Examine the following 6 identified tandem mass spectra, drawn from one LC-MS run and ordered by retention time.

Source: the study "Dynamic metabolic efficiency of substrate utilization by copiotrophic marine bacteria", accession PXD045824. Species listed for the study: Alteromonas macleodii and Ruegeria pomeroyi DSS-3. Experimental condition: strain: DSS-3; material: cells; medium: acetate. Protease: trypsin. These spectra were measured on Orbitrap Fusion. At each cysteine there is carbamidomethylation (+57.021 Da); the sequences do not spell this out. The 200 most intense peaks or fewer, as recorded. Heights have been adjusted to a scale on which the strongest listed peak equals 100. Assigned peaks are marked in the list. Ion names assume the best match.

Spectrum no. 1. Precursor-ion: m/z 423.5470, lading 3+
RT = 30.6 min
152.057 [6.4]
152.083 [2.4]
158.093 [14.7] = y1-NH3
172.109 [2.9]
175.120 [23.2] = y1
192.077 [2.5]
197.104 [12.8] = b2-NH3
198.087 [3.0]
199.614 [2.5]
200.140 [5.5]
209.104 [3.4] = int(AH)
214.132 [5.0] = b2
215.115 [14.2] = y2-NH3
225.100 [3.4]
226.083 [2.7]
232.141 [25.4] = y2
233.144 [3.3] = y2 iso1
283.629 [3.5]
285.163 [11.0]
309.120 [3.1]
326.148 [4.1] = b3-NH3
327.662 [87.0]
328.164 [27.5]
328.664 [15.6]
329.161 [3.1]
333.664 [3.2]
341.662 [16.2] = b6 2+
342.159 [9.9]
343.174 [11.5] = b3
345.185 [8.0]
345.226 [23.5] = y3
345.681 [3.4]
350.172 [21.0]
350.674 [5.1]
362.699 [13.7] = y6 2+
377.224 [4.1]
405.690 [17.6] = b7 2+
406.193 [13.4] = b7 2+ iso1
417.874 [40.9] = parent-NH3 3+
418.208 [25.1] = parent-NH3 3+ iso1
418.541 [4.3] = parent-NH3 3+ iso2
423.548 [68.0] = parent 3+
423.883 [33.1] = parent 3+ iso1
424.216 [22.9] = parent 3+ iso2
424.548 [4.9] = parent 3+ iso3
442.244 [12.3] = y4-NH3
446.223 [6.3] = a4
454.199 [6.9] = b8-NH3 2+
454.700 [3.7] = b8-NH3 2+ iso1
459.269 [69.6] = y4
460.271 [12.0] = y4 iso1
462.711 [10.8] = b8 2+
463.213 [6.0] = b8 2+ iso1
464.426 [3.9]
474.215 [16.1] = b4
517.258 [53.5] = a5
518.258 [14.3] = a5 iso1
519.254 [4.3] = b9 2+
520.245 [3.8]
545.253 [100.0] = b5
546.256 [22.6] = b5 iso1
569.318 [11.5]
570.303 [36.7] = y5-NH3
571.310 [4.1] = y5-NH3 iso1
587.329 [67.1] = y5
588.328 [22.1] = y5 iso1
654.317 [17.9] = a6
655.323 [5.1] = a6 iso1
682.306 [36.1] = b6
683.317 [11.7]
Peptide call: GREMAHQNLGR [0.99]
Mass error: -1.0 ppm
Share of listed intensity explained: 78%
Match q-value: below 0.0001
Organism: Ruegeria pomeroyi
Measured neutral mass: 1267.619 Da

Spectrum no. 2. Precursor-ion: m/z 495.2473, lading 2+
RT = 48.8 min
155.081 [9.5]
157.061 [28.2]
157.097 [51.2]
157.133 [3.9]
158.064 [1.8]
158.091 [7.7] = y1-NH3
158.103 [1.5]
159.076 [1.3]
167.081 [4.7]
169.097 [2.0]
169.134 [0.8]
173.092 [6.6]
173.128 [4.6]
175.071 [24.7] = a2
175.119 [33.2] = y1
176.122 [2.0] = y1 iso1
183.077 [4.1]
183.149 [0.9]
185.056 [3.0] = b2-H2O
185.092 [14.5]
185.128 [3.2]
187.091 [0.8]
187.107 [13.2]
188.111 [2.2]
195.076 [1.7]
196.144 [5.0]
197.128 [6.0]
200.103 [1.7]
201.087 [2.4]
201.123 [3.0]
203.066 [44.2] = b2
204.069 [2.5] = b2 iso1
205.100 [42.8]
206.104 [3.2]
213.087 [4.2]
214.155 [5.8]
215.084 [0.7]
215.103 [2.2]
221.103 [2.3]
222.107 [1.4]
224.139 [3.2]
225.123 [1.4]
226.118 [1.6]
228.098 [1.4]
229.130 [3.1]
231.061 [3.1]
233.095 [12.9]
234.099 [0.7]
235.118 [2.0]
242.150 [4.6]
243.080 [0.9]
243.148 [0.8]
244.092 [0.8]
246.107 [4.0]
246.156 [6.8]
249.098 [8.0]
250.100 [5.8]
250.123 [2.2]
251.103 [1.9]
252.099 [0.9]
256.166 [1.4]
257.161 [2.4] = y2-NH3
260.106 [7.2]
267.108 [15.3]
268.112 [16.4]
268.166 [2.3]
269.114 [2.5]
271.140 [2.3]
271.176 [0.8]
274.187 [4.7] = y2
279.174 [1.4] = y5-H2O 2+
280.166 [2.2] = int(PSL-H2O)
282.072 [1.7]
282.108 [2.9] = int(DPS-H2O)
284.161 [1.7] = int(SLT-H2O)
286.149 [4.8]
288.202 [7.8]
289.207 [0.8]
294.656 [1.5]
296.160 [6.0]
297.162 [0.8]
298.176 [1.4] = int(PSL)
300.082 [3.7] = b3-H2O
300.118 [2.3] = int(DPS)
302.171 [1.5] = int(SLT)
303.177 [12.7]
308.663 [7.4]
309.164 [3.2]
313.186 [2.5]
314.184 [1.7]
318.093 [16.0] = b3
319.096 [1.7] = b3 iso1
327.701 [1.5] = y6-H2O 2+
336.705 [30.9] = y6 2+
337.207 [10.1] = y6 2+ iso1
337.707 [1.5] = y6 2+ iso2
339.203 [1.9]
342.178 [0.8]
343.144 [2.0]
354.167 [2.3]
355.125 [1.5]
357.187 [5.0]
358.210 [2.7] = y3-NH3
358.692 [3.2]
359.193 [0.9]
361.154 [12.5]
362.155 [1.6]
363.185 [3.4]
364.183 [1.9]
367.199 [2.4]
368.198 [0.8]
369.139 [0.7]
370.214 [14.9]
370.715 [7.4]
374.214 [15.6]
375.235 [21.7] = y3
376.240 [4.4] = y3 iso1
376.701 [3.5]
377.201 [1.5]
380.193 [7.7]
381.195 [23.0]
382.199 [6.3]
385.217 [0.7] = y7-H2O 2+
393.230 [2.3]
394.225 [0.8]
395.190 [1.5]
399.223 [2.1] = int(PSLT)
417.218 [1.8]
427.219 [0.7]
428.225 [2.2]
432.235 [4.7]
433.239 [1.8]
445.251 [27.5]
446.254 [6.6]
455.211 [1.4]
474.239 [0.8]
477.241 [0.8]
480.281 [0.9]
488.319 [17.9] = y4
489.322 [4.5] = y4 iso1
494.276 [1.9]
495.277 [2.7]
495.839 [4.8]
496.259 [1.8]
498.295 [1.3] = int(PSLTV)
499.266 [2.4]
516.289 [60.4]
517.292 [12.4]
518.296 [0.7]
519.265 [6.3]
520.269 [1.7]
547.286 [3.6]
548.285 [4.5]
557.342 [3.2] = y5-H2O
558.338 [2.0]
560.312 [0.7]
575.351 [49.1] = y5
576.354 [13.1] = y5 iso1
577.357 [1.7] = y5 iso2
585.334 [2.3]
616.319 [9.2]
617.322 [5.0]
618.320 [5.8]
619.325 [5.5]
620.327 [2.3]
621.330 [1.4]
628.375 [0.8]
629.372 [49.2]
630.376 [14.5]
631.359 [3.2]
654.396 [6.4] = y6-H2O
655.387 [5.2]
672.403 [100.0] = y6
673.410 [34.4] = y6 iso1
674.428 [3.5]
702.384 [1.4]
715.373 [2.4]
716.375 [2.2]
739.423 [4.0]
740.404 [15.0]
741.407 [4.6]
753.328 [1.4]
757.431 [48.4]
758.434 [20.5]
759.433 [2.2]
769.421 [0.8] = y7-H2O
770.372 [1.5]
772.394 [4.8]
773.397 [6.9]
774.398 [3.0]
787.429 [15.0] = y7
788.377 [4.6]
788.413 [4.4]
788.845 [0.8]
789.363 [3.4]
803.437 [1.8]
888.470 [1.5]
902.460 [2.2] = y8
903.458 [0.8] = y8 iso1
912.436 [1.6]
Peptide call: SDDPSLTVR [0.99]
Mass error: -2.5 ppm
Share of listed intensity explained: 34%
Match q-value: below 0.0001
Organism: Ruegeria pomeroyi
Measured neutral mass: 988.480 Da
Apparently also in the isolation window: TMQLAAAGAR (2+), giving 233.095 is b2, 246.156 is y2, 303.177 is y3, 361.154 is b3, 374.214 is y4, 445.251 is y5, 474.239 is b4, 516.289 is y6, 629.372 is y7, 757.431 is y8, 888.470 is y9

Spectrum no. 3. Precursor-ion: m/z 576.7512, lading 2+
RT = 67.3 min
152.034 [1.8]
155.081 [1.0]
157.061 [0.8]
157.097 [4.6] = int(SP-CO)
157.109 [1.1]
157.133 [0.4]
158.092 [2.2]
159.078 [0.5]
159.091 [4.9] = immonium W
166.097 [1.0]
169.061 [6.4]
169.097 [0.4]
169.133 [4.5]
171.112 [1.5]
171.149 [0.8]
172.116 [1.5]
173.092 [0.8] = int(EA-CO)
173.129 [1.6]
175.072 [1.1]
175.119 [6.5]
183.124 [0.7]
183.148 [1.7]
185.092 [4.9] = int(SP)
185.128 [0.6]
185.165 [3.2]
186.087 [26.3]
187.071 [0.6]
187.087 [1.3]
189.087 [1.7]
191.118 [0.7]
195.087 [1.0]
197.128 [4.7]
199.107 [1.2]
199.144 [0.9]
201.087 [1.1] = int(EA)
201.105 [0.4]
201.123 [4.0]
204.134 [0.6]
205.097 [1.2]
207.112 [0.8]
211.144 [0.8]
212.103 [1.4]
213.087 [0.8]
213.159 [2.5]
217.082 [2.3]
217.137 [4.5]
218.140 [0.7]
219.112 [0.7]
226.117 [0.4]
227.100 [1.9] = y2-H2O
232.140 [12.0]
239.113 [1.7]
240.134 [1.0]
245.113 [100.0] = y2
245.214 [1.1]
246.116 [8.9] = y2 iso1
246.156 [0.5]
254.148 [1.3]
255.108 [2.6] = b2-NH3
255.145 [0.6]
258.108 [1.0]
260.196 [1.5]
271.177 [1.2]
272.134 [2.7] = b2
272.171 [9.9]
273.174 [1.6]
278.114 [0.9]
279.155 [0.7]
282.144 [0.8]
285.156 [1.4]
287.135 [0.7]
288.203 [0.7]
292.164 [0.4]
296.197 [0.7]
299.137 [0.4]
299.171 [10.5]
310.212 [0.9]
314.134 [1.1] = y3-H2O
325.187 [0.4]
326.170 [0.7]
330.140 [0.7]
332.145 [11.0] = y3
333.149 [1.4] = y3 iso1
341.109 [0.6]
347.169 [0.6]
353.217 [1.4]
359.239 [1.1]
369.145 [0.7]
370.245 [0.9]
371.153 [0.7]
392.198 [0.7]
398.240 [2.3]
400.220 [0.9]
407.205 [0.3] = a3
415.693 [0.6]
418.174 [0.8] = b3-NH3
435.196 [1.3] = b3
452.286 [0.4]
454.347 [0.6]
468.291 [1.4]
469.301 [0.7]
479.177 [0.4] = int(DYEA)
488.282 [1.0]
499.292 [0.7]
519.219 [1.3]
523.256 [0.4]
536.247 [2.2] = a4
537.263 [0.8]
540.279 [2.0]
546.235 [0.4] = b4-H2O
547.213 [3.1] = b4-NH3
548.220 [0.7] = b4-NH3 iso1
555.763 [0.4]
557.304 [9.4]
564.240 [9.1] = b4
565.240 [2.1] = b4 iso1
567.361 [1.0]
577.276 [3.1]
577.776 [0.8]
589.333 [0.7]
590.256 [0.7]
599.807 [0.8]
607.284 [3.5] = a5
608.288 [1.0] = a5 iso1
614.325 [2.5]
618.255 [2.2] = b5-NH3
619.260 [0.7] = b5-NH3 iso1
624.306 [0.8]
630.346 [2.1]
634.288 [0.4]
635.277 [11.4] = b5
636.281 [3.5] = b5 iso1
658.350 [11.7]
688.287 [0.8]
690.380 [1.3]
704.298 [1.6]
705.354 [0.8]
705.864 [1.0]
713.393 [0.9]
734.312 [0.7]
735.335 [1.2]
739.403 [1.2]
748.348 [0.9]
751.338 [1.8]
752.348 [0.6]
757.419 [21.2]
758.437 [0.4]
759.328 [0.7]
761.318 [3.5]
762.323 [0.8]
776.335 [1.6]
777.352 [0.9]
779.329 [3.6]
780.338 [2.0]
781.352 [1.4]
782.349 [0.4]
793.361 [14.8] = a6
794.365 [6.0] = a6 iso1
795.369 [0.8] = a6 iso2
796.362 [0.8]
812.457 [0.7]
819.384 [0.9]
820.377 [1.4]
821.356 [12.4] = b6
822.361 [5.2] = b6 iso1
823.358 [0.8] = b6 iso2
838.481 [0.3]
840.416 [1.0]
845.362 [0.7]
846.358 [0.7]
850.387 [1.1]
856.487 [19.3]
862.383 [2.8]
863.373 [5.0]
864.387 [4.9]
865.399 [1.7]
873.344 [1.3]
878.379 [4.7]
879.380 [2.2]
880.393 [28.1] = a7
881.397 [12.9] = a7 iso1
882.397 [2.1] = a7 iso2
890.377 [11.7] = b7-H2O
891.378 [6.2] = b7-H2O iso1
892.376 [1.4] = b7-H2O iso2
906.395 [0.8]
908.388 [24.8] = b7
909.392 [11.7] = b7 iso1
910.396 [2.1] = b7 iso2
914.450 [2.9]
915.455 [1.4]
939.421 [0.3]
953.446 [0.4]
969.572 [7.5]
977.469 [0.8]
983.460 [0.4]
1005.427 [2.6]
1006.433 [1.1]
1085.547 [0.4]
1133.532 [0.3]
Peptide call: RDYEAWSPE [0.99]
Mass error: -0.4 ppm
Share of listed intensity explained: 50%
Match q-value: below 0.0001
Organism: Ruegeria pomeroyi
Measured neutral mass: 1151.488 Da
Apparently also in the isolation window: MIFAEGDDPR (2+), giving 175.119 is y1, 272.171 is y2, 392.198 is b3, 688.287 is y6, 759.328 is y7, 906.395 is y8

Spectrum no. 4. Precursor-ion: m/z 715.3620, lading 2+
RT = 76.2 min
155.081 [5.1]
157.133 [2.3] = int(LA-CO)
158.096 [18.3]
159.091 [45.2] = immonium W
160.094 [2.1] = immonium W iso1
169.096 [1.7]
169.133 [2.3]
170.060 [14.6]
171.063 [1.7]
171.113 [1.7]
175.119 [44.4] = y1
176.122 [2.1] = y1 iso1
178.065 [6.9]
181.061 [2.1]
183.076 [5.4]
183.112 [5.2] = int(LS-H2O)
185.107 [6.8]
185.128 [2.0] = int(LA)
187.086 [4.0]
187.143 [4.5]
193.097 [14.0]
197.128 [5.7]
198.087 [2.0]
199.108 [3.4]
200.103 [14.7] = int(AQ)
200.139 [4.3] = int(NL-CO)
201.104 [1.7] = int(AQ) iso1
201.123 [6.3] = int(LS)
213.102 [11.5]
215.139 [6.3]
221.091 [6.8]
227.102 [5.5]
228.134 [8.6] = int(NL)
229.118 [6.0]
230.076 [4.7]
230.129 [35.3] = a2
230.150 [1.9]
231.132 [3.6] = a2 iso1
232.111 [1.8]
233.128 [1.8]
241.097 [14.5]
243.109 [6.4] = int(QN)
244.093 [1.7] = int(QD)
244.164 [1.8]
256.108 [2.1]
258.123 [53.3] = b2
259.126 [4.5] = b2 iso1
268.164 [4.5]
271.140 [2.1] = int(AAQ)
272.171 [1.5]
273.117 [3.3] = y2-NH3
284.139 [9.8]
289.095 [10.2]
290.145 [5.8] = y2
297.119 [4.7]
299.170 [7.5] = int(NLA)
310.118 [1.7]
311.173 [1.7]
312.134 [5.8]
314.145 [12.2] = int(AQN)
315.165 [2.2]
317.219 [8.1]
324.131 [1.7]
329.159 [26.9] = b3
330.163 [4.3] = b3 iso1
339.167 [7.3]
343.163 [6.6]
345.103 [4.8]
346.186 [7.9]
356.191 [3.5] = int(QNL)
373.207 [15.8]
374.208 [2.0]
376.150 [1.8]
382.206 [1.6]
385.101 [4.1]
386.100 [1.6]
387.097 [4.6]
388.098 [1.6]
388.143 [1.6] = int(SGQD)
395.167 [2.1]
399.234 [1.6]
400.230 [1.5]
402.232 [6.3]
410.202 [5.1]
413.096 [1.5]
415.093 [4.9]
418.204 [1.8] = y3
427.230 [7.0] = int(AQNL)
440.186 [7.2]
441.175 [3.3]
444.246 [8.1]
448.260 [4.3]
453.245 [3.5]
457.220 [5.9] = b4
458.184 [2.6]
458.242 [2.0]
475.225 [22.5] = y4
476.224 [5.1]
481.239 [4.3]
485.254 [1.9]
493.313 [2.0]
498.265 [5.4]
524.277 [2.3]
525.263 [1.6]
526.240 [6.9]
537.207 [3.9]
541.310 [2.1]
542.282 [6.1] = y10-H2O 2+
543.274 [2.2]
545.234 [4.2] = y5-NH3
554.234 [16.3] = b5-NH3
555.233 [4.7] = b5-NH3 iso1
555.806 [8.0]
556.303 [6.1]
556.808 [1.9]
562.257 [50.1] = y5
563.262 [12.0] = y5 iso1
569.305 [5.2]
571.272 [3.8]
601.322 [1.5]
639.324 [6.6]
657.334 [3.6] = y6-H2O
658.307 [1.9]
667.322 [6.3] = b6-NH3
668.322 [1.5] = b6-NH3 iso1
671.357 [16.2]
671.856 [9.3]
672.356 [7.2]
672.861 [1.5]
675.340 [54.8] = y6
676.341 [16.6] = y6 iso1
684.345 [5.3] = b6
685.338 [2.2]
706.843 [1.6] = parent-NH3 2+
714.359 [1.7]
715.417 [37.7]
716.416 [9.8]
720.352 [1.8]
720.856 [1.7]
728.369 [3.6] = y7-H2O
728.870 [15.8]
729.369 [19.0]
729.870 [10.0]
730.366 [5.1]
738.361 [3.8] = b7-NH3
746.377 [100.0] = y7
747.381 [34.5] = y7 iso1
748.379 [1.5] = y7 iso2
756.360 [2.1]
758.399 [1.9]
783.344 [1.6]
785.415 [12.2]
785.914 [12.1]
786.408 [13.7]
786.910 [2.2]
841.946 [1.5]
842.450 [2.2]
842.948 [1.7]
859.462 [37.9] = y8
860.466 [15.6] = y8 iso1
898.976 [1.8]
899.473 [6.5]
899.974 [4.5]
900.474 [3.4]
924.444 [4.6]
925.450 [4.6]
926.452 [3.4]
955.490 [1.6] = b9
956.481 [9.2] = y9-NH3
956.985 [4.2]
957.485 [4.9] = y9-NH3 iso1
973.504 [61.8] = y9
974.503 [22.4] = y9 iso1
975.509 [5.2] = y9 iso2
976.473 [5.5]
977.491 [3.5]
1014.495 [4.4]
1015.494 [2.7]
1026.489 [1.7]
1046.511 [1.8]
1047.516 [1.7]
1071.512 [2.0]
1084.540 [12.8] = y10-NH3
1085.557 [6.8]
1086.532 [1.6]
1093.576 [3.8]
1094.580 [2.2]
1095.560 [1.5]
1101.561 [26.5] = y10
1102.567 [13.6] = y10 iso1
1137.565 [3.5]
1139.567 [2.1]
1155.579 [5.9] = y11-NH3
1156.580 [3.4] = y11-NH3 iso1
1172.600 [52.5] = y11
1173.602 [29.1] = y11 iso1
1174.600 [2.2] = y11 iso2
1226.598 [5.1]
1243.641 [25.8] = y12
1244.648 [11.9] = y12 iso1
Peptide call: WAAQNLALSGQDR [0.99]
Mass error: -1.1 ppm
Share of listed intensity explained: 60%
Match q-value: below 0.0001
Organism: Ruegeria pomeroyi
Measured neutral mass: 1428.709 Da

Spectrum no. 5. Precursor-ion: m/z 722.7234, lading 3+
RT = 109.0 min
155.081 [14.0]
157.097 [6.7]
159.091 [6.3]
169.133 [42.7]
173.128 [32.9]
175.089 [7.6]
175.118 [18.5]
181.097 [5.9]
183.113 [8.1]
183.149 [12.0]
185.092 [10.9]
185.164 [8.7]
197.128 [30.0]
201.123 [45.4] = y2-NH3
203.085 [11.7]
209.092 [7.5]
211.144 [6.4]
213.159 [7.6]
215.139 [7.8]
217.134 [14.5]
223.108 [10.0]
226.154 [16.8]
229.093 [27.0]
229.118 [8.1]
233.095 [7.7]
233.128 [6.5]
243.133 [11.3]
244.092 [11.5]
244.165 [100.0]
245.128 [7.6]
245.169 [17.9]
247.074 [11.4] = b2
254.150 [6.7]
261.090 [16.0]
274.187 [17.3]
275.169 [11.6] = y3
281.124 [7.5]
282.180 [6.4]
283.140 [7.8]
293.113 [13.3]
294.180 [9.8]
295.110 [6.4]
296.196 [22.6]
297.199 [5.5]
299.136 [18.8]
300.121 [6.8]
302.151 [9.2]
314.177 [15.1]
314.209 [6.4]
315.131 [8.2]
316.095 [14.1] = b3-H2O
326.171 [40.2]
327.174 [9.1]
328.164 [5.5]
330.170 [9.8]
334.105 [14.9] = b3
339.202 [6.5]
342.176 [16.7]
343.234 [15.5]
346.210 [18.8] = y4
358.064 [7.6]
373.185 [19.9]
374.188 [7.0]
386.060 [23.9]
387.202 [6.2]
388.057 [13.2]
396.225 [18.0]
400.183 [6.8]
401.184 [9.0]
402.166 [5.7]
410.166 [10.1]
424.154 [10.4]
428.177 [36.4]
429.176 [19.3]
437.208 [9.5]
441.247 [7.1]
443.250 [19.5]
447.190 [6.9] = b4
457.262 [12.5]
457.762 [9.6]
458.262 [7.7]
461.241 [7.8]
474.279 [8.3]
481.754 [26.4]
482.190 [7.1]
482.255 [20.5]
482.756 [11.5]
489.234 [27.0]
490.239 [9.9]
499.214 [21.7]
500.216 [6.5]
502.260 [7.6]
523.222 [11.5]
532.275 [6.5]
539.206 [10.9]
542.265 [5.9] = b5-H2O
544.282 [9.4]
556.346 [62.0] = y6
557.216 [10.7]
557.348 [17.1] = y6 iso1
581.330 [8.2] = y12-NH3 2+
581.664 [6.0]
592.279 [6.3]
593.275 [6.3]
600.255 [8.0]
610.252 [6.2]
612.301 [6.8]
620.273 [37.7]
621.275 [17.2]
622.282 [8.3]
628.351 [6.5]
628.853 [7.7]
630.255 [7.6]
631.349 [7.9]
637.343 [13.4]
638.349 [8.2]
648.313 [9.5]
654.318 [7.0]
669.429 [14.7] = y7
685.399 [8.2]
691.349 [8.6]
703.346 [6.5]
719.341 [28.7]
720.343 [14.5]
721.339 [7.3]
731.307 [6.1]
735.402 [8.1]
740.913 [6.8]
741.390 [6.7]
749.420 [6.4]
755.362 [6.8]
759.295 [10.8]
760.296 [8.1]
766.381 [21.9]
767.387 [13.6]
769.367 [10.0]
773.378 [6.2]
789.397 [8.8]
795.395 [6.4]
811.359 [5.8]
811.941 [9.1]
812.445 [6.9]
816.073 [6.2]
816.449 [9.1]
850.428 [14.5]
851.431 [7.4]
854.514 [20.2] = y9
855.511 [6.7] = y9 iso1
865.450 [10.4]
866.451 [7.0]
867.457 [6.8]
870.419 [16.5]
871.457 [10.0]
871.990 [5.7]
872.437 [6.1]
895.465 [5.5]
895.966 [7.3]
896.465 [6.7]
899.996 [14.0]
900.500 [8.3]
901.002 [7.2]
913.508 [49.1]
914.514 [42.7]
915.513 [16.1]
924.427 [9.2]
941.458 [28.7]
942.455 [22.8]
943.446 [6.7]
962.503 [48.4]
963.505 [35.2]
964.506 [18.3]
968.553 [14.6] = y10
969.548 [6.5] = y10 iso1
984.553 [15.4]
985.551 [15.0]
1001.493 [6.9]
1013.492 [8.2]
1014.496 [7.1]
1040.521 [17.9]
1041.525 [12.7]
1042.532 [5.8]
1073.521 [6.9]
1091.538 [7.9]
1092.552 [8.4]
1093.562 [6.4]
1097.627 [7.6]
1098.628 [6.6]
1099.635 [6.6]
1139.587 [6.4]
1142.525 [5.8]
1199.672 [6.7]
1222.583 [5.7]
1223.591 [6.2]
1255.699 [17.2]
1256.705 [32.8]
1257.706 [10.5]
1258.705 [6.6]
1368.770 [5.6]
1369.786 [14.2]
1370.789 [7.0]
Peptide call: MDSILVTGNGPLNGQIPIAGAK [0.90]
Mass error: -1.4 ppm
Share of listed intensity explained: 11%
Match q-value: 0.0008
Organism: Ruegeria pomeroyi
Measured neutral mass: 2165.148 Da

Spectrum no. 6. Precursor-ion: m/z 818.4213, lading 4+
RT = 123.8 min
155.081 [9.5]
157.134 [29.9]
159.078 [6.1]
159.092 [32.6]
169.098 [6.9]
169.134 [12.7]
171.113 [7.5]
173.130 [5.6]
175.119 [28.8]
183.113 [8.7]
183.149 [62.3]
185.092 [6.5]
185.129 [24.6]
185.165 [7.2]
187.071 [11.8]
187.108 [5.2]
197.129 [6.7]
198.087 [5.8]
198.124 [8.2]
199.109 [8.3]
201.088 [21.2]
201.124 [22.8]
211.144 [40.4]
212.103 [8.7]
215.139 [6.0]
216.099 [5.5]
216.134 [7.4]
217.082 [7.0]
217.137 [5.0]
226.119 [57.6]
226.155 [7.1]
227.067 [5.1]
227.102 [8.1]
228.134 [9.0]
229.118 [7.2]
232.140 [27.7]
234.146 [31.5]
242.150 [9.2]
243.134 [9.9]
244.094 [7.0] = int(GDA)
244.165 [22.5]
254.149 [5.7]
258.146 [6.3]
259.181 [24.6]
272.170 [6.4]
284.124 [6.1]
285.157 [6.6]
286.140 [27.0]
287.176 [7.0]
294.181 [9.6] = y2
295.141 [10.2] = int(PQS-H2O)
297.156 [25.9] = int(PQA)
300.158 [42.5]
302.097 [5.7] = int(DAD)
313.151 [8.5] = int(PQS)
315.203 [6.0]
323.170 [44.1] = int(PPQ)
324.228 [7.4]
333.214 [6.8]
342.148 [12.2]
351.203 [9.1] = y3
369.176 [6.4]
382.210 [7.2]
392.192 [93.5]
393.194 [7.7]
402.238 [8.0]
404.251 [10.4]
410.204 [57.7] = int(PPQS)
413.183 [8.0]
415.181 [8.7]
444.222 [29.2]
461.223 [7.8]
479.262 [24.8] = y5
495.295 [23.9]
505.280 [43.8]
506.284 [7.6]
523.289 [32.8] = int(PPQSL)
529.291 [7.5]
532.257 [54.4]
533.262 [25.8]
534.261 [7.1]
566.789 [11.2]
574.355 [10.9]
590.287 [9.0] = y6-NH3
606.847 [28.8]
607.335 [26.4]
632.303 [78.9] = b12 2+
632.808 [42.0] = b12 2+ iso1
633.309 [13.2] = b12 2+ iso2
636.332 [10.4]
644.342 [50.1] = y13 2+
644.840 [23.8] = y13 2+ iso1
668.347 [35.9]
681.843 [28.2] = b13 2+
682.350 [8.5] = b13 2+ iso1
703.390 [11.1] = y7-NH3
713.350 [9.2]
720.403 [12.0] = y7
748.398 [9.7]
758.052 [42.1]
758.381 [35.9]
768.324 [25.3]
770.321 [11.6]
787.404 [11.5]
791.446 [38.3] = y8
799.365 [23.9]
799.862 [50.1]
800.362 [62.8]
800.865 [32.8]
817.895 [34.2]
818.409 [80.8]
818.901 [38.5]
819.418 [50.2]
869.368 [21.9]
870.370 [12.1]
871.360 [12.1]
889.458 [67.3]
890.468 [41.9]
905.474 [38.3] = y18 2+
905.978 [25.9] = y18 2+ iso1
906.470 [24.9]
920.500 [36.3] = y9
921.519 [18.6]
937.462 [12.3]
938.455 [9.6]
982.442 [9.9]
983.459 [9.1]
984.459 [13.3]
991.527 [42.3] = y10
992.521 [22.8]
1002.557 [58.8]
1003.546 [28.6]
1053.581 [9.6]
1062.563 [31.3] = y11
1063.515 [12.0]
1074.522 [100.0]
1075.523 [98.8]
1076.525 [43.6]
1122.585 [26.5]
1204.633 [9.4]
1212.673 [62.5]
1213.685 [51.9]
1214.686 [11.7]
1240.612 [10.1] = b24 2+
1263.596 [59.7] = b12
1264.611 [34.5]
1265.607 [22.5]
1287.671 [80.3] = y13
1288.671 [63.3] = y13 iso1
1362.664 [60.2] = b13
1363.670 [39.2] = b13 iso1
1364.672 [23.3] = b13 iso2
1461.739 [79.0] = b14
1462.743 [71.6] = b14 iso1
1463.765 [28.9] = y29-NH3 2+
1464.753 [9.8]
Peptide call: MPVLLVHGDADDVVPPQSLPQAAEALQGAGFK [0.90]
Mass error: -5.9 ppm
Share of listed intensity explained: 32%
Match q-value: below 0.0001
Organism: Ruegeria pomeroyi
Measured neutral mass: 3269.656 Da
Apparently also in the isolation window: GDIESFAGTSAGFPIIADEGLAVSK (3+), giving 234.146 is y2, 286.140 is b3, 333.214 is y3, 404.251 is y4, 415.181 is b4, 574.355 is y6, 889.458 is y9